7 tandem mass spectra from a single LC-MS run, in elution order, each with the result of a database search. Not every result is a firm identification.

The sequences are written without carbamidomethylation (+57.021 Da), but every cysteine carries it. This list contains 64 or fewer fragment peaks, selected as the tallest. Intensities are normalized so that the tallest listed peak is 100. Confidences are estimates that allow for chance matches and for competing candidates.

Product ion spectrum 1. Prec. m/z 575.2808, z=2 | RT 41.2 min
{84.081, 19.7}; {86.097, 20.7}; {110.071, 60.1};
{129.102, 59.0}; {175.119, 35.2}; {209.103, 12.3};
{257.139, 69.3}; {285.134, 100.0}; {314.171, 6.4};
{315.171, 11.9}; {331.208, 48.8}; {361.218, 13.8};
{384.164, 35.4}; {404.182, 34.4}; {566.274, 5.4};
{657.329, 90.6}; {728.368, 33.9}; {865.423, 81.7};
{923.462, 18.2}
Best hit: HFHAPGGN[+0.9840]GVR (98%)
Assigned peaks:
* 110.07 = immonium H
* 175.12 = y1
* 209.10 = int. HA
* 257.14 = a2
* 285.13 = b2
* 331.21 = y3
* 404.18 = b3-H2O
* 566.27 = p-H2O++
* 657.33 = y7
* 728.37 = y8
* 865.42 = y9

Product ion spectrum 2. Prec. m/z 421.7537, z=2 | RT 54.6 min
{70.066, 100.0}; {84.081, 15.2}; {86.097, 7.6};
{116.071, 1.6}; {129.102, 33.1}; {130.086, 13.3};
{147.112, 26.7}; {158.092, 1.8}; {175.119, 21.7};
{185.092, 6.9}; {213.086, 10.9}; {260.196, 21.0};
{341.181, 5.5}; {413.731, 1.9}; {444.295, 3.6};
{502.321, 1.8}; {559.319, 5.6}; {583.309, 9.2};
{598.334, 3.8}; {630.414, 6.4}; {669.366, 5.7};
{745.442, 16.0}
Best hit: PDKIEIK (99%)
Assigned peaks:
* 70.07 = immonium P
* 84.08 = immonium K-NH3
* 86.10 = immonium L/I
* 129.10 = y1-H2O
* 130.09 = y1-NH3
* 147.11 = y1
* 185.09 = a2
* 213.09 = b2
* 260.20 = y2
* 341.18 = b3
* 502.32 = y4
* 583.31 = b5
* 630.41 = y5
* 745.44 = y6

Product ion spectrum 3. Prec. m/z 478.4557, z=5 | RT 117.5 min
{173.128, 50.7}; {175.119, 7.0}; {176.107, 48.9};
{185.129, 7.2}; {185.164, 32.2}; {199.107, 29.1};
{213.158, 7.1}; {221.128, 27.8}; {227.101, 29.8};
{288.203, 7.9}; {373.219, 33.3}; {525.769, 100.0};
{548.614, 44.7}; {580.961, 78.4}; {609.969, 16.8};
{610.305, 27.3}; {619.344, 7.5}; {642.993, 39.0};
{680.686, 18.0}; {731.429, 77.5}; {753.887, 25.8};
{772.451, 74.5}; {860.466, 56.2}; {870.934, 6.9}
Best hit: FTVLVSPHVNKDARDQYEIR with an M+1 precursor (90%)
Assigned peaks:
* 175.12 = y1
* 185.16 = int. VL-CO
* 213.16 = int. VL
* 221.13 = a2
* 288.20 = y2
* 525.77 = y8++
* 548.61 = y13+++
* 580.96 = y14+++
* 609.97 = y15+++
* 610.31 = y15+++ isotope
* 642.99 = y16+++
* 680.69 = y17+++
* 753.89 = y12++
* 870.93 = y14++

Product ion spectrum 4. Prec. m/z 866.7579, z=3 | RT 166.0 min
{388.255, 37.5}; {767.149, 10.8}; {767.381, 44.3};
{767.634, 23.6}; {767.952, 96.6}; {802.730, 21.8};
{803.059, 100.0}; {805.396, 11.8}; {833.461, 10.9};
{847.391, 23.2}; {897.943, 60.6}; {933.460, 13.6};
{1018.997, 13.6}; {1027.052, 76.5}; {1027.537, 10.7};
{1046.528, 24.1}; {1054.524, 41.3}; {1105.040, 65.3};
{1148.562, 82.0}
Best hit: TAQSTAEIHTMIEHLQSQSDAAVK with an M+2 precursor (75%); else TAQ[+0.9840]STAEIHTMIEHLQSQSDAAVK with an M+1 precursor (10%)
Assigned peaks (best match):
* 388.26 = y4
* 805.40 = y8
* 897.94 = y16++
* 933.46 = y9
* 1019.00 = y18++
* 1054.52 = y19++
* 1105.04 = y20++
* 1148.56 = y21++

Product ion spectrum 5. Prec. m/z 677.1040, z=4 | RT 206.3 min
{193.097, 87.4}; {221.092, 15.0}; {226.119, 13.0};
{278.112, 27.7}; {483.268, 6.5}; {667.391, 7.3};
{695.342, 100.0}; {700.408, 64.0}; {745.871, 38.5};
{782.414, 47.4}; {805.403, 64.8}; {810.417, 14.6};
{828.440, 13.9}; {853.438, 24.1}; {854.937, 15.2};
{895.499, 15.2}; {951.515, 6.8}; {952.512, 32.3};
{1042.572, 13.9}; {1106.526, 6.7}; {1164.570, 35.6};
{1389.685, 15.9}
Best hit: LDEKSVVGVGTGSTANFFIDALAQHK with an M+1 precursor (90%)
Assigned peaks:
* 483.27 = y4
* 667.39 = y6
* 782.41 = y7
* 810.42 = y15++
* 828.44 = b8
* 853.44 = b25+++
* 895.50 = y8
* 1042.57 = y9

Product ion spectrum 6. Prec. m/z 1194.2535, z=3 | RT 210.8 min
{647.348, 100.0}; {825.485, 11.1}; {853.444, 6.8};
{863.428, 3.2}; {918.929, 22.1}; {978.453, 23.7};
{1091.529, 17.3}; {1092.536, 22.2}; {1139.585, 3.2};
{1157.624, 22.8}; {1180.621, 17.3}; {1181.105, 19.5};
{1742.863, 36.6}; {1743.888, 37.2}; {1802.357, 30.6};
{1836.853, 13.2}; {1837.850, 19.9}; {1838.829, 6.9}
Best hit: EQFGRLDVLVNNAATNPQFCNVLDTDPGAFQK with an M+2 precursor (60%); else other (40%)
Assigned peaks:
* 647.35 = y6
* 863.43 = y8
* 918.93 = y16++
* 978.45 = y9
* 1091.53 = y10
* 1092.54 = y10 isotope
* 1157.62 = b10
* 1742.86 = b16
* 1836.85 = y16
* 1837.85 = y16 isotope

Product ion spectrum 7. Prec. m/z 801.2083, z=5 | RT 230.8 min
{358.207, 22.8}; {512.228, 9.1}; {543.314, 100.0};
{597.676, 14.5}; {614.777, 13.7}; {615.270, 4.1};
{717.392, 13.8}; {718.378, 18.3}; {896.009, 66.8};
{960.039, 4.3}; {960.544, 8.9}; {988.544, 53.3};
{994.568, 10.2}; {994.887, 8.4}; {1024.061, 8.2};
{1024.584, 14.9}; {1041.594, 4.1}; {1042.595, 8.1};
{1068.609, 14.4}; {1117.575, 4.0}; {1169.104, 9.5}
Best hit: AVSIDYTLTNDAGETIDSSAGGAPLVYLHGAGNIIPGLEK with an M+2 precursor (45%); else AVSIDYTLTN[+0.9840]DAGETIDSSAGGAPLVYLHGAGNIIPGLEK with an M+1 precursor (15%); else other (40%)
Assigned peaks (best match):
* 543.31 = y5
* 597.68 = y17+++
* 896.01 = y17++
* 960.04 = y19++
* 960.54 = y19++ isotope
* 988.54 = y20++
* 1024.06 = y21++
* 1068.61 = y11

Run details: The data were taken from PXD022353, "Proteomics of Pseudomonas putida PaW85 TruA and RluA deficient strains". Material from Pseudomonas putida KT2440 was analysed. Sample details: strain: PaW85 (KT2440 isogenic); material: whole cells; genotype: truA deletion; medium: M9 glucose + casamino acids; time: mid-log phase. Digest: trypsin. Tandem mass spectra were obtained on LTQ Orbitrap XL.